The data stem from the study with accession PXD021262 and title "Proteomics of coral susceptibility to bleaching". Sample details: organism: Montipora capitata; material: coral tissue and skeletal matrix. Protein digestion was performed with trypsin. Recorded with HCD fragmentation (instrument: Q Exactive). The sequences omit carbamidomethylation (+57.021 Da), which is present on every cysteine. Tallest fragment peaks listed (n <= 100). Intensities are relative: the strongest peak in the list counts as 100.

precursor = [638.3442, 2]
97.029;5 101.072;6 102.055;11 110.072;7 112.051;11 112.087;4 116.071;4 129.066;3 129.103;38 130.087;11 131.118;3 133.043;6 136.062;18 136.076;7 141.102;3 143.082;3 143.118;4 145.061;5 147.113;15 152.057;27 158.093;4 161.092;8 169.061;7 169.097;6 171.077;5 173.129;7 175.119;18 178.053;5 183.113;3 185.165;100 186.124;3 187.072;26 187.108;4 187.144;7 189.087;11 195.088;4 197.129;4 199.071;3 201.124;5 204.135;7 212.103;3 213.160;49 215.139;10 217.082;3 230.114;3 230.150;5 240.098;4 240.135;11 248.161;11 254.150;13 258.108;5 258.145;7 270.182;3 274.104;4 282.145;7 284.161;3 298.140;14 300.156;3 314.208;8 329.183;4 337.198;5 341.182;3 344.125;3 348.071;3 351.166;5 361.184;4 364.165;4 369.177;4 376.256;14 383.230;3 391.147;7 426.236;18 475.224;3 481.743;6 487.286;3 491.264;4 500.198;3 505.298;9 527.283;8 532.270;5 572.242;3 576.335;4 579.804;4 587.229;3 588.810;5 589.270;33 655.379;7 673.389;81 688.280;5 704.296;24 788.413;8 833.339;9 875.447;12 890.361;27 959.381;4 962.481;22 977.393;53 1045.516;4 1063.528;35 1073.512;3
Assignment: VLTSSDPAEKTK
Confidence: 0.99
PTMs: none
Molecular formula: C54H94N14O21
Calculated mass: 1274.6718 Da
Intensity explained: 57%
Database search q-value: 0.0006
Neutral mass: 1274.674 Da
Residues the ladder does not order: none
Fragment annotation: imm(E) = 102.055 | y1-H2O = 129.103 | y1-NH3 = 130.087 | internal PA-CO = 141.102 | y1 = 147.113 | internal TS-CO = 161.092 | internal PA = 169.097 | internal TS-H2O = 171.077 | a2 = 185.165 | internal LT-CO = 187.144 | internal TS = 189.087 | internal LT-H2O = 197.129 | b2 = 213.160 | internal LT = 215.139 | y2-H2O = 230.150 | internal EK-H2O = 240.135 | y2 = 248.161 | internal EK = 258.145 | internal PAE = 298.140 | b3 = 314.208 | internal AEK = 329.183 | y6^2 = 337.198 | y3 = 376.256 | b4-H2O = 383.230 | internal TSSD = 391.147 | internal PAEK = 426.236 | y9^2 = 481.743 | y4-H2O = 487.286 | y4 = 505.298 | internal PAEKT = 527.283 | y10^2 = 532.270 | y5 = 576.335 | y11-H2O^2 = 579.804 | y11^2 = 588.810 | y6-H2O = 655.379 | y6 = 673.389 | y7 = 788.413 | y8 = 875.447 | y9 = 962.481 | y10-H2O = 1045.516 | y10 = 1063.528